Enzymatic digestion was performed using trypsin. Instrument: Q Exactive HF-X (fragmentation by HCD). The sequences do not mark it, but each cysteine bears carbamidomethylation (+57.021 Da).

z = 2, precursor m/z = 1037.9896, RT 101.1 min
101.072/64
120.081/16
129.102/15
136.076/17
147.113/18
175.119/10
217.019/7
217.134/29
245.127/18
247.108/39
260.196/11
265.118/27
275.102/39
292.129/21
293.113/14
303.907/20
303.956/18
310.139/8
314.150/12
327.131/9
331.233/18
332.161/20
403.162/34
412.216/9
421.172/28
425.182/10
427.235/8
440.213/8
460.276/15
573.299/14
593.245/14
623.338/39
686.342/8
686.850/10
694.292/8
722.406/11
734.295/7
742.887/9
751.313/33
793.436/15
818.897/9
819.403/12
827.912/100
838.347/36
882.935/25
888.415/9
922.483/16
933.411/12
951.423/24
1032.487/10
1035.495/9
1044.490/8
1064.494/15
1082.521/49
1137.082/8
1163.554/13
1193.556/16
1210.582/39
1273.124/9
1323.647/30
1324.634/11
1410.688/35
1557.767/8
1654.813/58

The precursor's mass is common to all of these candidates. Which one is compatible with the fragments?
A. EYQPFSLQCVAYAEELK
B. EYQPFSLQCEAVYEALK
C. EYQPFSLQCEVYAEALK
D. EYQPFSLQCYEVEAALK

EYQPFSLQCEAVYEALK, choice B. The counts of b and y ions that match are 12 for A, 17 for B, 15 for C and 13 for D.

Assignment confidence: confident
Peak labels: 101.072 immonium Q; 120.081 immonium F; 129.102 y1-H2O; 136.076 immonium Y; 147.113 y1; 217.134 int(PF-CO); 245.127 int(PF); 260.196 y2; 265.118 a2; 275.102 b2-H2O; 292.129 int(YQ); 293.113 b2; 314.150 int(PFS-H2O); 331.233 y3; 332.161 int(PFS); 403.162 b3-H2O; 421.172 b3; 460.276 y4; 573.299 int(PFSLQ); 623.338 y5; 722.406 y6; 793.436 y7; 818.897 y14-H2O++; 819.403 y14-NH3++; 827.912 y14++; 882.935 y15-H2O++; 922.483 y8; 1064.494 y9-H2O; 1082.521 y9; 1193.556 y10-NH3; 1210.582 y10; 1323.647 y11; 1410.688 y12; 1557.767 y13; 1654.813 y14